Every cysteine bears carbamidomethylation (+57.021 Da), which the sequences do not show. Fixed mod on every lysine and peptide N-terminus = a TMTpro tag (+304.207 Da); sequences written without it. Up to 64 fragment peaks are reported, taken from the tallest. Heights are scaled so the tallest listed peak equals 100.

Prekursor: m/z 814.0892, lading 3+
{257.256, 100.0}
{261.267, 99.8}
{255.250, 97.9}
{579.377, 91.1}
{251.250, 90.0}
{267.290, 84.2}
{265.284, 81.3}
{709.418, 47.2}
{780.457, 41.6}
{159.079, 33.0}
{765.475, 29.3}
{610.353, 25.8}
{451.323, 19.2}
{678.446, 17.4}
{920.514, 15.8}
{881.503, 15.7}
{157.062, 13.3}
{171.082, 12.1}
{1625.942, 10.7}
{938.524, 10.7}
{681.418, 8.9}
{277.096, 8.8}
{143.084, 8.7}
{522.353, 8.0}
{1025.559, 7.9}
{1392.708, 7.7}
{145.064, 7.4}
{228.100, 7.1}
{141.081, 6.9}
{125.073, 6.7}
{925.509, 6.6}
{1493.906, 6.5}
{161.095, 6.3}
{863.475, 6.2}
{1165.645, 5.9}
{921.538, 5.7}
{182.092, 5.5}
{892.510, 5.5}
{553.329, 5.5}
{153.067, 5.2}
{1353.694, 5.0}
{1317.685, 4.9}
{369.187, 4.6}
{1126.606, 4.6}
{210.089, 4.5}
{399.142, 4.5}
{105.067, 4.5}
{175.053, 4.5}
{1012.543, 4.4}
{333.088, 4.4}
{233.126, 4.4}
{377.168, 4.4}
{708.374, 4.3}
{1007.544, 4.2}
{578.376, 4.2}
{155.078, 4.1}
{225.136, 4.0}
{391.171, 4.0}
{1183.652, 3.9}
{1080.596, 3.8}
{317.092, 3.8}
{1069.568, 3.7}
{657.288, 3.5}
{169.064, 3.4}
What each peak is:
  451.323 y(1)
  522.353 y(2)
  579.377 y(3)
  678.446 y(4)
  765.475 y(5)
  925.509 y(6)
  1012.543 y(7)
  1069.568 y(8)
  553.329 b(2)
  610.353 b(3)
  709.418 b(4)
  780.457 b(5)
  881.503 b(6)
  938.524 b(7)
  1025.559 b(8)
  1126.606 b(9)
  920.514 b(7)-H2O
  1007.544 b(8)-H2O
  1353.694 b(12)-H2O
Rank 1: FTGVATGSTGSTGSCSVGAK
P(correct): 99%
Runners-up: -
Modifications: only the fixed ones
Elemental formula: C90[13C]14H172N24[15N]4O36S
Calculated monoisotopic mass: 2439.2561 Da
Mass error: -4.2 ppm
Share of listed intensity explained: 31%
Bond coverage: 16 of 19
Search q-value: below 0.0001
Source protein: non-specific serine/threonine protein kinase (Tlk1, A0A8C2MYH0)
Position in protein: 67-86
Taxon: Cricetulus griseus
Observed mass: 2439.246 Da
Residues whose order the peaks leave open: F1-T2, G10-T12

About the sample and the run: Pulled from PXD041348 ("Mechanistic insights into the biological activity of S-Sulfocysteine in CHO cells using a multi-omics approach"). The biological material was derived from Cricetulus griseus. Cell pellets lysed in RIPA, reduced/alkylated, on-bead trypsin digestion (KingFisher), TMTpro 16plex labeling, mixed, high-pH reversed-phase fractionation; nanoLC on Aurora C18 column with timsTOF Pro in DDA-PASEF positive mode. The sample: run type: fraction series; strain: CHO-K1 GS; material: cells; extract: tryptic peptides, high pH reversed-phase fraction; fraction: fraction 4. Digest: trypsin. Analysis was carried out on timsTOF Pro.